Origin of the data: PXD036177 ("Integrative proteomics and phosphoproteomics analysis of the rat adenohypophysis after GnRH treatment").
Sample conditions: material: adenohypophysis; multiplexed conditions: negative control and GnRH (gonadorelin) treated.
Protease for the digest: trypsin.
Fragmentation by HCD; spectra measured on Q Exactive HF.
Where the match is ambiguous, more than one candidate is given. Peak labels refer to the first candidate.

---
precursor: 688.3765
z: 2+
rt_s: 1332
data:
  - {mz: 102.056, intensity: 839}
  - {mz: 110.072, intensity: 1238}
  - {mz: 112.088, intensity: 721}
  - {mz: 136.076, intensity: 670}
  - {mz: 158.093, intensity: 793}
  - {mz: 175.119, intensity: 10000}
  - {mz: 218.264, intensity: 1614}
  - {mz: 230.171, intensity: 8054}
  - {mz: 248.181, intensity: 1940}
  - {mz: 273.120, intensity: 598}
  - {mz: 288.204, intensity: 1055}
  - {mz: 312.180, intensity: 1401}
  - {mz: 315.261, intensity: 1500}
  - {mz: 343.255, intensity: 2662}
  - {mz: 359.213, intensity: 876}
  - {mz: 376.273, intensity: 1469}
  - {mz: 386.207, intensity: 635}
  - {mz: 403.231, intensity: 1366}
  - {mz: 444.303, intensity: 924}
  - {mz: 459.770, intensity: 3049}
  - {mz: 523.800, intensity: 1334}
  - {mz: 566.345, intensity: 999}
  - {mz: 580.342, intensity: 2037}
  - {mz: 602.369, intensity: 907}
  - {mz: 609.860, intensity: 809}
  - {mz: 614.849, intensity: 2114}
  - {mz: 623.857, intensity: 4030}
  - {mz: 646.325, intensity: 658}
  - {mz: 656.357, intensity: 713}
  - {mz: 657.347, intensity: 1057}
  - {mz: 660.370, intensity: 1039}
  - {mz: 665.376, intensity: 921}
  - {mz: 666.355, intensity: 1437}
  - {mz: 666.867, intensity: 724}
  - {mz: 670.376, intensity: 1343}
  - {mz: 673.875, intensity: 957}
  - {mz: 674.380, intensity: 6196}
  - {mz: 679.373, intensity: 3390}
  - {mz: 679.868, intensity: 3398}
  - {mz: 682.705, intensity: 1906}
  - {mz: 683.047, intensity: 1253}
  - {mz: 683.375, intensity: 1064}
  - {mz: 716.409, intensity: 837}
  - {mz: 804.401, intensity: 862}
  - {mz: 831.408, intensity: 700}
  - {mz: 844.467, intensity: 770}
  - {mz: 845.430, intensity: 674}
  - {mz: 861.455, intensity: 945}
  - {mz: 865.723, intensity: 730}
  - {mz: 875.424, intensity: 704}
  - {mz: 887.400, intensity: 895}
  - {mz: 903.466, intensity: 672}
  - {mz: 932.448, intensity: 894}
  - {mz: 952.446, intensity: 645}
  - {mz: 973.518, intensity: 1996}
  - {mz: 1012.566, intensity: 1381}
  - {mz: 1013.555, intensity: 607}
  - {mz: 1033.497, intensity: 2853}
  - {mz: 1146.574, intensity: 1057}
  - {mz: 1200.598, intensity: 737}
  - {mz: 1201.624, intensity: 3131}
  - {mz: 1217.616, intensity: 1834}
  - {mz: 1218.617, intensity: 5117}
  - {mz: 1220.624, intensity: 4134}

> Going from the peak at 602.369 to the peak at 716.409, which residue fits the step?
Here the gap is 114.040, a match for asparagine (N) with its residue mass of 114.043.

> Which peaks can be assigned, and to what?
y1 +R 175.119 | y3 +ID 403.231 | y8 932.448 | y9 +T 1033.497 | b1 +[+229.1629]-L 343.255 | b2 +T 444.303 | b4 +SA 602.369 | b5 +N 716.409 | b6 +Q 844.467 | b7 +E 973.518 | b9 +ID 1201.624 | y1-17 158.093 | y2-17 273.120 | y3-17 386.207 | a1 315.261 | p-18^2 679.373 | p-17^2 679.868 | imm(E) 102.056 | imm(R-17) 112.088 | whole tag 230.171

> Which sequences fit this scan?
[+229.1629]-LTSANQEIDR
Confidence: 99%

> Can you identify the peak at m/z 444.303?
The identity of the m/z 444.303 peak is b2: the first 2 residues (LT), charge 1+.

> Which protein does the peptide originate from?
Family with sequence similarity 184, member A (Fam184a, A0A8I5ZS46), residues 548 to 557.

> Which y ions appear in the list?
y1, y3, y8 and y9.

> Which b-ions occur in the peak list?
b1, b2, b4, b5, b6, b7 and b9.